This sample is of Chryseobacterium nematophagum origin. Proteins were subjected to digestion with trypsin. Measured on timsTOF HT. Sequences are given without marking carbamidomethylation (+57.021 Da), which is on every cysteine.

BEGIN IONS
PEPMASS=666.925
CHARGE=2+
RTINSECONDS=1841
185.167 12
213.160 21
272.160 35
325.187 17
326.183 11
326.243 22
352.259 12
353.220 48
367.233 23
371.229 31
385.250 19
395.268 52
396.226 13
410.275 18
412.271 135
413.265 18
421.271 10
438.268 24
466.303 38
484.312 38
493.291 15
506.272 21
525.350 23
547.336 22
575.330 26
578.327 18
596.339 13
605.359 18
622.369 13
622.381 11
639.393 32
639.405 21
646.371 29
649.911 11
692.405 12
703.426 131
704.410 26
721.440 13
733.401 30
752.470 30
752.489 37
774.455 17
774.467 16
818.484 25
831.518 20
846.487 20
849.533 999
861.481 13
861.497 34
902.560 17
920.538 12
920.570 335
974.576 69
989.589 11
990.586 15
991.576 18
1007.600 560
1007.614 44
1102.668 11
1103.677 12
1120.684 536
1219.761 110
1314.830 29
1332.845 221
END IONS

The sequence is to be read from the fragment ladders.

Given a precursor m/z of 666.925 and a charge of 2+, the neutral mass equals 1331.835 Da.

Reading from the C-terminal end, the y series starts at water plus a proton (19.018):
y ion 412.271: +393.253 = unidentified residues
y ion 525.350: +113.079 = L/I
y ion 639.393: +114.043 = N
y ion 752.470: +113.077 = L/I
y ion 849.533: +97.063 = P
y ion 920.570: +71.037 = A
y ion 1007.600: +87.030 = S
y ion 1120.684: +113.084 = L/I
y ion 1219.761: +99.077 = V
Subtracting the last y ion from MH+: 113.08 = L/I

Here is the b series, read from the N-terminus and starting from a proton (1.007):
b2 213.160: +212.153 = a gap (could be L/I + V, in either order)
b3 326.243: +113.083 = L/I
b5 484.312: +158.069 = a gap (could be A + S, or G + T, in either order)

Result: LVLSAPLNL<393.253>, incomplete where a mass is shown. I and L are not distinguished.

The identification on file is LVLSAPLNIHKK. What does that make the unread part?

HKK weighs 393.249, for the gap of 393.253.
Calculated mass 1331.829 Da; observed 1331.835 Da.

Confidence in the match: 0.99
Fragment ions:
| m/z | ion |
|---|---|
| 185.167 | a2 |
| 213.160 | b2 |
| 272.160 | internal-LSA |
| 325.187 | internal-PLN |
| 326.243 | b3 |
| 371.229 | internal-VLSA |
| 395.268 | b4-H2O |
| 396.226 | internal-APLN |
| 412.271 | y3 |
| 438.268 | internal-PLNI |
| 466.303 | b5-H2O |
| 484.312 | b5 |
| 493.291 | internal-NIHK |
| 525.350 | y4 |
| 575.330 | internal-PLNIH |
| 622.369 | y5-NH3 |
| 639.393 | y5 |
| 703.426 | internal-PLNIHK |
| 752.470 | y6 |
| 849.533 | y7 |
| 920.570 | y8 |
| 989.589 | y9-H2O |
| 990.586 | y9-NH3 |
| 1007.600 | y9 |
| 1102.668 | y10-H2O |
| 1103.677 | y10-H2O isotope |
| 1120.684 | y10 |
| 1219.761 | y11 |
| 1332.845 | p |